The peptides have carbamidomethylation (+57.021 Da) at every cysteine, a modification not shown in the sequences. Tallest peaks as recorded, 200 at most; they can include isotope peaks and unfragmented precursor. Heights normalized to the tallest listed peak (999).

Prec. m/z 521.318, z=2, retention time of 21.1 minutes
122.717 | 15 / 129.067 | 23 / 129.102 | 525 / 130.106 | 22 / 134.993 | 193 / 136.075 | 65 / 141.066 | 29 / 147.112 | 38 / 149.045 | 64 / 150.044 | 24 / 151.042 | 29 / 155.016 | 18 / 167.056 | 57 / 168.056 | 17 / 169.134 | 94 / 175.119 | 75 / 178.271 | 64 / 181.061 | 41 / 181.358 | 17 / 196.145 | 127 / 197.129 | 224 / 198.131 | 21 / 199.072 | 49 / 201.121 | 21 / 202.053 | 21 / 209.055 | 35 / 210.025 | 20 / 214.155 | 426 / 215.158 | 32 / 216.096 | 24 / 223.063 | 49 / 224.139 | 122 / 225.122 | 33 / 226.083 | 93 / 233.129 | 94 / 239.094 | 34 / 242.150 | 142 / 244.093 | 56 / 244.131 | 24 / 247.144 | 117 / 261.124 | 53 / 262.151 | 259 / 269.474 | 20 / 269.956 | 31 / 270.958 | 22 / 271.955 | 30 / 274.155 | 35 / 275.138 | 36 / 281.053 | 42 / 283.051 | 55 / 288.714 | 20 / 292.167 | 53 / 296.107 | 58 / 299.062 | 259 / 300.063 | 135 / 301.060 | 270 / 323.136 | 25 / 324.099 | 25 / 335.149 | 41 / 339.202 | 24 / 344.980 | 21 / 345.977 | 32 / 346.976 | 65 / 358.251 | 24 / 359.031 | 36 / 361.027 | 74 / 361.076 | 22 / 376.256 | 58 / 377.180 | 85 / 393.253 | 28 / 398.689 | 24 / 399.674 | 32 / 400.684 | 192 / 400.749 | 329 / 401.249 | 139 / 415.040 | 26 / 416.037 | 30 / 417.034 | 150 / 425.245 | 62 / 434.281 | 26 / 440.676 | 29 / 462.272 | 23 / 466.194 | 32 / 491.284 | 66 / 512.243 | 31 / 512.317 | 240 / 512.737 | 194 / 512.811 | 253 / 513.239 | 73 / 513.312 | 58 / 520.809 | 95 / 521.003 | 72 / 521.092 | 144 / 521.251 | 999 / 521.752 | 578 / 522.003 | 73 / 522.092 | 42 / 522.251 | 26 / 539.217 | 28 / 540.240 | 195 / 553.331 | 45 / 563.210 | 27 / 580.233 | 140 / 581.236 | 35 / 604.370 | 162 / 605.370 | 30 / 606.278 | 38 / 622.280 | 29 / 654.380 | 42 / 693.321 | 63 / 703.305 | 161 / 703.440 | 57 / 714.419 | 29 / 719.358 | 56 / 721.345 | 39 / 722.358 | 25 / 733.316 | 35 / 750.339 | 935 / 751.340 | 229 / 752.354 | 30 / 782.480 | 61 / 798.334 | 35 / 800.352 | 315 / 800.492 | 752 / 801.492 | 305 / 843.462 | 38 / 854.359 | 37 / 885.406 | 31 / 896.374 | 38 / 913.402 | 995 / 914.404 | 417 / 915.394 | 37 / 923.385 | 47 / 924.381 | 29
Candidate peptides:
#1 QLPVLDKTK - 99%
Calculated mass: 1040.6230 Da; Share of listed intensity explained: 27%; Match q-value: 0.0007; Precursor neutral mass: 1040.621 Da; Stretches of unproven order: Q1-L2, K7-T8
Interpreted peaks:
mz,ion
129.102,y1-H2O
130.106,y1-H2O isotope
147.112,y1
214.155,a2
215.158,a2 isotope
224.139,b2-H2O
225.122,b2-NH3
242.150,b2
339.202,b3
358.251,y3-H2O
376.256,y3
400.749,y7(2+)
401.249,y7(2+) isotope
491.284,y4
512.317,prec-H2O(2+)
512.811,prec-NH3(2+)
513.312,prec-NH3(2+) isotope
604.370,y5
605.370,y5 isotope
654.380,int. PVLDKT
703.440,y6
782.480,y7-H2O
800.492,y7
801.492,y7 isotope
Probably co-isolated: KYGLNMCR, charge 2, m/z 521.25; its peaks: y1 175.119, b2 292.167, y2 335.149, b4 462.272, y3 466.194, y4 580.233, y5 693.321, y6 750.339, y7 913.402

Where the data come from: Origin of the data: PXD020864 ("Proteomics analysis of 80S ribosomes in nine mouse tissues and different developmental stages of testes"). Species sampled: Mus musculus. Experimental condition: material: brain; time: adult; extract: 80S ribosome (monosome) proteins. Proteolytic enzyme: trypsin. The instrument in this experiment was Orbitrap Fusion Lumos; ions were fragmented by HCD.